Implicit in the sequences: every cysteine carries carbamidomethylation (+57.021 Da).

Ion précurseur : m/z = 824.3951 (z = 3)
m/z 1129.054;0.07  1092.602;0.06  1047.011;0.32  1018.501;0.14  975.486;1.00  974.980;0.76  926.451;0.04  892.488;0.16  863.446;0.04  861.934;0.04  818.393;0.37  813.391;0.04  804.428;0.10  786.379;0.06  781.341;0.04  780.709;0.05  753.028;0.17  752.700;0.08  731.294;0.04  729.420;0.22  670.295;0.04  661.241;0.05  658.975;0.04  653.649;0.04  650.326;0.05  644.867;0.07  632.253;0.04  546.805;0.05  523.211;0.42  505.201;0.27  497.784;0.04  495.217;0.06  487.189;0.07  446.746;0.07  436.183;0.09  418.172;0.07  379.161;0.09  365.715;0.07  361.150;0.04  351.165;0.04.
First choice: GGTYGSPEDGFDPVTVYPEVTRK
Match confidence: 0.90
Other candidates: none
Share of listed intensity explained: 89%
Backbone bonds with an ion: 12 of 22
From protein: Head-to-tail stopper (16, Q9B0A5)
Organism: Mycobacterium phage
Precursor neutral mass: 2470.163 Da
Residues whose order the peaks leave open: G10-D12, P13-V14, T15-V16, P18-K23
Fragment annotation:
| m/z | ion |
|---|---|
| 975.486 | y17²⁺ M+1 |
| 974.980 | y17²⁺ |
| 523.211 | b6 |
| 818.393 | precursor-H2O³⁺ |
| 1047.011 | y19²⁺ |
| 505.201 | b6-H2O |
| 729.420 | y6 |
| 753.028 | y20³⁺ M+1 |
| 892.488 | y7 |
| 1018.501 | y18²⁺ |
| 804.428 | y14²⁺ |
| 436.183 | b5 |
| 379.161 | b4 |
| 752.700 | y20³⁺ |
| 418.172 | b5-H2O |
| 446.746 | y7²⁺ |
| 644.867 | y11²⁺ |
| 495.217 | a6 |
| 1092.602 | y9 |
| 786.379 | y21³⁺ |
| 546.805 | y9²⁺ |
| 661.241 | internal PEDGFD |
| 351.165 | a4 |
| 861.934 | y15²⁺ |
| 361.150 | b4-H2O |
| 926.451 | y16²⁺ |
| 731.294 | b8-H2O |

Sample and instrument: Organism: Mycobacterium phage Bxb1. Experimental condition: material: purified phage particles; extract: SDS lysate, S-trap tryptic digest. Digestion enzyme: trypsin. Instrument for these spectra: timsTOF Pro 2.